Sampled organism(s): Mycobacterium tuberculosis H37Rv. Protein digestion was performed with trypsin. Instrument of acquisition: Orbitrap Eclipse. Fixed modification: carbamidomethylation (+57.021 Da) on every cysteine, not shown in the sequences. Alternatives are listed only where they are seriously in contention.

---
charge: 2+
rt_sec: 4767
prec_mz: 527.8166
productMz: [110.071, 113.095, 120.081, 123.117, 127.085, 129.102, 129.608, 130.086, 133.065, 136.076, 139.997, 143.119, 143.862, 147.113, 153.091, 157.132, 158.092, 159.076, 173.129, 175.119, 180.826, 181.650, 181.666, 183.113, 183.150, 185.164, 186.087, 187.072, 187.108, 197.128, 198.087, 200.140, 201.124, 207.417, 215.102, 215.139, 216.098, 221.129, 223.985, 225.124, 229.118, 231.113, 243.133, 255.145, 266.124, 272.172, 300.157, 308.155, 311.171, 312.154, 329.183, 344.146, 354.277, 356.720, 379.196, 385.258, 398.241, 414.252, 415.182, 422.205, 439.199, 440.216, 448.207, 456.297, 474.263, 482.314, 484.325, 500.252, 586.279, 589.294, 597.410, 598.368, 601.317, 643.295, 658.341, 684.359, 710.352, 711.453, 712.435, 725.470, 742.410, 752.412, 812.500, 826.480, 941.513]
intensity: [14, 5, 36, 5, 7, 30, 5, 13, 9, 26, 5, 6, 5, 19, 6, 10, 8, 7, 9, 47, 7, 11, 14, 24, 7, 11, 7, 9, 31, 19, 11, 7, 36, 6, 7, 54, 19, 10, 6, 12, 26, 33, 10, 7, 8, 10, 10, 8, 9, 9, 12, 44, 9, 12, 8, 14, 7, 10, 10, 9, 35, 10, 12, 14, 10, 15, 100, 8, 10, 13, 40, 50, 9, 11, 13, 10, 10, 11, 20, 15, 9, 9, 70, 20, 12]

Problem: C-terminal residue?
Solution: That is arginine (R).

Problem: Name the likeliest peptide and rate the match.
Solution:
#1 ELSQLPVLR, high, 99%

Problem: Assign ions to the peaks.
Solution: 175.12 y1 +R, 484.33 y4 +PVL, 597.41 y5 +L, 725.47 y6 +Q, 812.50 y7 +S, 243.13 b2 +EL, 158.09 y1-NH3, 398.24 y7-NH3(2+), 225.12 b2-H2O, 312.15 b3-H2O, 440.22 b4-H2O, 215.14 a2, 311.17 int. LSQ-H2O, 329.18 int. LSQ

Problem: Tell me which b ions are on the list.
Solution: b2.

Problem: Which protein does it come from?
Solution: Antitermination protein NusB (Rv2532c, P95021), residues 104 to 112.